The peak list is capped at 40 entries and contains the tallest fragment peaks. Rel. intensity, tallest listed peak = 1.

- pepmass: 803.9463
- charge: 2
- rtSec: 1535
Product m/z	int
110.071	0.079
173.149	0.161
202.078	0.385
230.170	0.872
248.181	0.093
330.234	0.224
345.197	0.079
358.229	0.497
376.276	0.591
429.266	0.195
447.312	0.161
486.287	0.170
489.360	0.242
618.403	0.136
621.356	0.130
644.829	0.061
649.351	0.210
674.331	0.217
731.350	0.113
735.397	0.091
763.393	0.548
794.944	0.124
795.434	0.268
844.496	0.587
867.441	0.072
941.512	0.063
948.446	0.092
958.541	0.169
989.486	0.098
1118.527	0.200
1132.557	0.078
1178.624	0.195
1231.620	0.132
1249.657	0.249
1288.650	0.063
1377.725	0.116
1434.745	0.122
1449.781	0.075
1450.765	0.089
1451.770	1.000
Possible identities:
#1 (+229.16)-QAGYNPEELK(+229.16) (99%)
Elemental formula: C66[13C]8H117N15[15N]2O22
Error: +0.8 ppm
Backbone bonds with an ion: 8 of 9
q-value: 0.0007
Neutral mass: 1605.878 Da
Termini: one end was not made by the enzyme
Peak identities: 230.170 is intact tag, 376.276 is y1+, 844.496 is y5+, 763.393 is b5+, 358.229 is b1+, 795.434 is precursor-NH3++, 1249.657 is y9+, 489.360 is y2+, 330.234 is a1+, 649.351 is b4+, 1118.527 is b8+, 429.266 is b2+, 1178.624 is y8+, 486.287 is b3+, 958.541 is y6+, 618.403 is y3+, 1231.620 is b9+, 621.356 is a4+, 794.944 is precursor-H2O++, 989.486 is b7+, 735.397 is a5+, 941.512 is y6-NH3+

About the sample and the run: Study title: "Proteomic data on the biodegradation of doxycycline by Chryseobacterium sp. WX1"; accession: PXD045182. Sampled organism(s): Chryseobacterium sp. P567. Conditions of this sample: strain: WX1; material: cells; time: 24 h; medium: doxycycline degradation medium. Cleavage enzyme: trypsin. The fragmentation method was HCD, and the measurements were made on Orbitrap Exploris 480.